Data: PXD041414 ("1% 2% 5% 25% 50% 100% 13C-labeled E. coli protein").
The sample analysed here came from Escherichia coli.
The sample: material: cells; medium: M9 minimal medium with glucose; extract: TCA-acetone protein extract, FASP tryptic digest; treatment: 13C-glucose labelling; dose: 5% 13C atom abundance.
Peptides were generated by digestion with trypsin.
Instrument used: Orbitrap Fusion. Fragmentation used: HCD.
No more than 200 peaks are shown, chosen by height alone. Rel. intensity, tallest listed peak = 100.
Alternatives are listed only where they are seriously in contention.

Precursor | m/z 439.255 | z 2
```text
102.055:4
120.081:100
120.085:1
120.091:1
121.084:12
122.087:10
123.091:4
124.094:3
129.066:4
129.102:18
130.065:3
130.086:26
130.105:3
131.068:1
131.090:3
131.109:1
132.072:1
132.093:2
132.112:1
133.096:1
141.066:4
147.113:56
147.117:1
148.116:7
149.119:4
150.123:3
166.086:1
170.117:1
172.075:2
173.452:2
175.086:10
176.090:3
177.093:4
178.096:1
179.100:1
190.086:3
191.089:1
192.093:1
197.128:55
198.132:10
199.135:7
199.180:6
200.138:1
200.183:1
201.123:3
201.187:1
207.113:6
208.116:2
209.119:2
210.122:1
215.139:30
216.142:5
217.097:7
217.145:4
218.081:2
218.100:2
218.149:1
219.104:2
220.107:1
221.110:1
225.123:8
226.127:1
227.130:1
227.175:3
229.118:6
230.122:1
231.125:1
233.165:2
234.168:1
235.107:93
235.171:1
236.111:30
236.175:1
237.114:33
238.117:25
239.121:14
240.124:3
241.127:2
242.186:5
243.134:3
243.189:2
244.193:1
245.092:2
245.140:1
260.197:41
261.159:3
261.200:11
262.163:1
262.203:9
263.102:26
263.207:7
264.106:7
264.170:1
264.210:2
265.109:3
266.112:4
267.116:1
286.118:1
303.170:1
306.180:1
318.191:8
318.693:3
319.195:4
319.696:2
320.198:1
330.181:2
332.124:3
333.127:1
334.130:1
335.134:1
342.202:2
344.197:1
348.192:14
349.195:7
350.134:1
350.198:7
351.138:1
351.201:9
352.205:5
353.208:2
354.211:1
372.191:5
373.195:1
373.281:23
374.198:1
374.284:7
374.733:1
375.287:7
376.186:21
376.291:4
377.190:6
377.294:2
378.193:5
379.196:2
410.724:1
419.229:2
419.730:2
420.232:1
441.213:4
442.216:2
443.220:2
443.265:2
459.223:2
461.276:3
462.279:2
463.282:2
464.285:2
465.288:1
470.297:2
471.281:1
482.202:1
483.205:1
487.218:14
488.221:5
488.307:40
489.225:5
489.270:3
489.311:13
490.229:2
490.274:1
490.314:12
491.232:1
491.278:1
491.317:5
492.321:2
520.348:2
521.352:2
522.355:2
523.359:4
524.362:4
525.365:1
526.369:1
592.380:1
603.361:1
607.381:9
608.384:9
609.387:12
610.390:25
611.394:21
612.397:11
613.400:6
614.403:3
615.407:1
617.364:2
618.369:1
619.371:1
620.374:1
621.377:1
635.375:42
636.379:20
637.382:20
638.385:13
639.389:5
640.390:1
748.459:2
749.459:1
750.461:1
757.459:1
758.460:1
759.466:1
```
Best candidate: ELFDLIK
Confidence: 99%
Close rivals: none
Modifications: none
Bonds covered: 6 of 6
Peaks accounted for: 102.055 is a1 | 120.081 is Imm-F | 121.084 is Imm-F isotope | 129.102 is y1-H2O | 130.086 is y1-NH3 | 130.105 is y1-H2O isotope | 131.090 is y1-NH3 isotope | 147.113 is y1 | 148.116 is y1 isotope | 199.180 is LI-CO internal | 200.183 is LI-CO internal isotope | 201.123 is DL-CO internal | 215.139 is a2 | 216.142 is a2 isotope | 225.123 is b2-H2O | 226.127 is b2-H2O isotope | 227.175 is LI internal | 229.118 is DL internal | 230.122 is DL internal isotope | 233.165 is LF-CO internal | 234.168 is LF-CO internal isotope | 235.107 is FD-CO internal | 236.111 is FD-CO internal isotope | 242.186 is y2-H2O | 243.134 is b2 | 243.189 is y2-H2O isotope | 260.197 is y2 | 261.159 is LF internal | 261.200 is y2 isotope | 262.163 is LF internal isotope | 263.102 is FD internal | 264.106 is FD internal isotope | 318.191 is y5^2+ | 318.693 is y5^2+ isotope | 342.202 is DLI internal | 372.191 is b3-H2O | 373.195 is b3-H2O isotope | 373.281 is y3 | 374.284 is y3 isotope | 374.733 is y6^2+ | 376.186 is LFD internal | 377.190 is LFD internal isotope | 470.297 is y4-H2O | 471.281 is y4-NH3 | 487.218 is b4-H2O | 488.221 is b4-H2O isotope | 488.307 is y4 | 489.270 is LFDL internal | 489.311 is y4 isotope | 490.274 is LFDL internal isotope | 491.278 is LFDL internal 2nd isotope | 617.364 is y5-H2O | 618.369 is y5-H2O isotope | 635.375 is y5 | 636.379 is y5 isotope | 748.459 is y6 | 749.459 is y6 isotope